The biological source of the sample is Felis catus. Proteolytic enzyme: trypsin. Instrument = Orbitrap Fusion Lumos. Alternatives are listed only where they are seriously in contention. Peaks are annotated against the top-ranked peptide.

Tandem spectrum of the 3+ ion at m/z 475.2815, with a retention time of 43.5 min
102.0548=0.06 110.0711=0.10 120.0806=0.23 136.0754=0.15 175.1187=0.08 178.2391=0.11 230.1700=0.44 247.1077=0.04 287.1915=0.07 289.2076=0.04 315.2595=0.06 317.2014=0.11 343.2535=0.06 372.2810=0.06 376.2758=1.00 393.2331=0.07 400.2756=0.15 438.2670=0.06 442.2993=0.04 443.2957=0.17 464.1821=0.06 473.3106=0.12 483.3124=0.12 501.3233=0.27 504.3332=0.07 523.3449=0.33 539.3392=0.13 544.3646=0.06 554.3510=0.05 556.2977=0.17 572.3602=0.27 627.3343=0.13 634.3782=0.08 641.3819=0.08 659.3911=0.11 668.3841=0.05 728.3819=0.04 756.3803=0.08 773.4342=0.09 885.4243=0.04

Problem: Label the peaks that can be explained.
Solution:
376.2758,y1 +K(+229.16)
523.3449,y2 +F
287.1915,b1 +(+229.16)-G
400.2756,b2 +L
501.3233,b3 +T
572.3602,b4 +A
659.3911,b5 +S
773.4342,b6 +N
634.3782,y3-17
483.3124,b3-18
554.3510,b4-18
641.3819,b5-18
372.2810,a2
544.3646,a4
120.0806,immonium F
230.1700,whole tag

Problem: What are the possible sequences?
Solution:
1) (+229.16)-GLTASNQFK(+229.16) [high]

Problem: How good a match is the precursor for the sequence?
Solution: Error -0.7 ppm vs. calculated m/z 475.2818.